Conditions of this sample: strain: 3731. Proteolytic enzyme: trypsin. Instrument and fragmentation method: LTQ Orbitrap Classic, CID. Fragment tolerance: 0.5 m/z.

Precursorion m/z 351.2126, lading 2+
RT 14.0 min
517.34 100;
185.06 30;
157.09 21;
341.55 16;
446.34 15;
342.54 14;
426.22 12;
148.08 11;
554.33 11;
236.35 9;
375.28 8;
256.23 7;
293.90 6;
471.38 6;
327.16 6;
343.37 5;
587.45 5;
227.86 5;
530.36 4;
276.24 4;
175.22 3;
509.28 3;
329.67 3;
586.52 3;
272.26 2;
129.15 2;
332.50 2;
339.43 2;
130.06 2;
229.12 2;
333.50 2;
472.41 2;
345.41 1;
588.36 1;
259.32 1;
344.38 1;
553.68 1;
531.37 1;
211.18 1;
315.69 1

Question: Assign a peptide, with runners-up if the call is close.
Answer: ALAAVKE
Certainty: 0.99
Next best: n/a

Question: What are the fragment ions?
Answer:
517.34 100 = y5;
185.06 30 = b2;
157.09 21 = a2;
341.55 16 = ?;
446.34 15 = y4;
342.54 14 = ?;
426.22 12 = b5;
148.08 11 = y1;
554.33 11 = b6;
236.35 9 = ?;
375.28 8 = y3;
256.23 7 = b3;
293.90 6 = ?;
471.38 6 = ?;
327.16 6 = b4;
343.37 5 = ?;
587.45 5 = ?;
227.86 5 = ?;
530.36 4 = ?;
276.24 4 = y2;
175.22 3 = ?;
509.28 3 = ?;
329.67 3 = ?;
586.52 3 = ?;
272.26 2 = ?;
129.15 2 = ?;
332.50 2 = ?;
339.43 2 = ?;
130.06 2 = ?;
229.12 2 = ?;
333.50 2 = ?;
472.41 2 = ?;
345.41 1 = ?;
588.36 1 = ?;
259.32 1 = ?;
344.38 1 = ?;
553.68 1 = ?;
531.37 1 = ?;
211.18 1 = ?;
315.69 1 = ?

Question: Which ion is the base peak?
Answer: The identity of the m/z 517.34 peak is y5: the last 5 residues (AAVKE), charge 1+.

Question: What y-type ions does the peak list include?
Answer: y1, y2, y3, y4 and y5.

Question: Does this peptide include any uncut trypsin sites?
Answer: 1 (after K6).

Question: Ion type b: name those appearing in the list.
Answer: b2, b3, b4, b5 and b6.